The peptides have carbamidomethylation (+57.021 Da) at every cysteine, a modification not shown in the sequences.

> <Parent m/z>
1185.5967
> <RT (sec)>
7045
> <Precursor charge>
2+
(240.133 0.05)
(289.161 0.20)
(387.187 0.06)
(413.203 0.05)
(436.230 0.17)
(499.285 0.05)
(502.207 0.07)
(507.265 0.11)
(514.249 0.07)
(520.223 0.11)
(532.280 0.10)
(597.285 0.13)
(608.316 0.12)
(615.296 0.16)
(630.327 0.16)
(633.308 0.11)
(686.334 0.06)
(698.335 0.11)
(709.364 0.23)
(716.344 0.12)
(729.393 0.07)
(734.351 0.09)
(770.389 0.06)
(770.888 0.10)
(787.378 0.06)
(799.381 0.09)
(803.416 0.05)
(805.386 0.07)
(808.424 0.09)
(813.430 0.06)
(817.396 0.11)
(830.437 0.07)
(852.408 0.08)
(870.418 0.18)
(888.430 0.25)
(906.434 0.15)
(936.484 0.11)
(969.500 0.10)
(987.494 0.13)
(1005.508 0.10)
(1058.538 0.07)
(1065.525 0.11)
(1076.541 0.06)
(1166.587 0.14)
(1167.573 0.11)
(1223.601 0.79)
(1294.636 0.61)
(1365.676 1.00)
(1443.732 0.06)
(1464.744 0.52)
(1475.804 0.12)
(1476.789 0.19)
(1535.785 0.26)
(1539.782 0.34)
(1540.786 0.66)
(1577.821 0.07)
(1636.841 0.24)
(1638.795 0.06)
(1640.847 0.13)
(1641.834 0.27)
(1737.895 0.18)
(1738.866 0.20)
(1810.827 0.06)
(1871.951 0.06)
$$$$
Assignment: TTTTDLTTAVAAGTEQVTTAFGGR
Reliability: 0.99
Intensity explained: 61%; Bond coverage: 17 of 23; Residues the ladder does not order: T1-D5, G22-R24
Labelled peaks: y3 289.161; b4-H2O 387.187; y4 436.230; b5-H2O 502.207; y5 507.265; b5 520.223; y6 608.316; b6-H2O 615.296; b6 633.308; y7 709.364; b7-H2O 716.344; b7 734.351; y8 808.424; b8-H2O 817.396; b9-H2O 888.430; b9 906.434; y9 936.484; b10-H2O 987.494; b10 1005.508; b11-H2O 1058.538; y10 1065.525; b11 1076.541; y11 1166.587; y12 1223.601; y13 1294.636; y14 1365.676; y15 1464.744; y16 1535.785; y17 1636.841; y18 1737.895
Another precursor seems to contribute: VSAIQMVTPPAELNLGSEPM[Oxidation]LR, charge 2, m/z 1185.11; its peaks: b5 499.285; b6 630.327; b7 729.393; y7 805.386; b8 830.437; y14 1539.782

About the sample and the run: The proteins were cleaved with trypsin. Peptides were fragmented with HCD and the spectra were recorded on Orbitrap Exploris 480.